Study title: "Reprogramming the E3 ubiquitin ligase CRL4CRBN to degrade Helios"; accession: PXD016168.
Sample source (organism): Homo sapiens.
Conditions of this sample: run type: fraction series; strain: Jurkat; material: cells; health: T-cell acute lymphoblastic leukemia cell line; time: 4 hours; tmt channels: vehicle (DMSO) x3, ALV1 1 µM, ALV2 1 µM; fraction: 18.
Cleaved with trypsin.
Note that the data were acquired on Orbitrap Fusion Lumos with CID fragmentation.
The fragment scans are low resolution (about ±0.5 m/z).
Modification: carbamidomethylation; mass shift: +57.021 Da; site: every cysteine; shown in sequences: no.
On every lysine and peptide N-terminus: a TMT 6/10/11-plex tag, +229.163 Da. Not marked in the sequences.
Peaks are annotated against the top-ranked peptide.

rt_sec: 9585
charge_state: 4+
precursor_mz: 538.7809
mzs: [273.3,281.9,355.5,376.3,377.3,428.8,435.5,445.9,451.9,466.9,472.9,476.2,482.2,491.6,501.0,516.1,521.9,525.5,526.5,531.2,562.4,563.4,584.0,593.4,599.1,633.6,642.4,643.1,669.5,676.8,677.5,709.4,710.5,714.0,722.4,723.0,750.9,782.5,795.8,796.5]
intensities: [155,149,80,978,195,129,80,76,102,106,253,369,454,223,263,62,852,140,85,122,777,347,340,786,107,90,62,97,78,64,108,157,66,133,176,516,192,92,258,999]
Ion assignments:
355.5  y3++
376.3  y1
377.3  y1 isotope
428.8  b8+++
435.5  y4++
482.2  b9+++
525.5  b6++
562.4  y2
593.4  b11+++
599.1  b7++
633.6  b8-H2O++
642.4  b8++
709.4  y3
710.5  y3 isotope
722.4  b9++
795.8  b10++ or y9++
Proposed peptides:
- VPHWYHFSCFWK (firm, 99%)
Modifications: only the fixed ones
Theoretical neutral mass: 2151.0919 Da
Matched intensity: 44%
Cleavages seen: 6 of 11
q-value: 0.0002
Protein match: Poly [ADP-ribose] polymerase 1 (PARP1, P09874)
Taxon: Homo sapiens
Precursor neutral mass: 2151.094 Da
Stretches of unproven order: V1-H6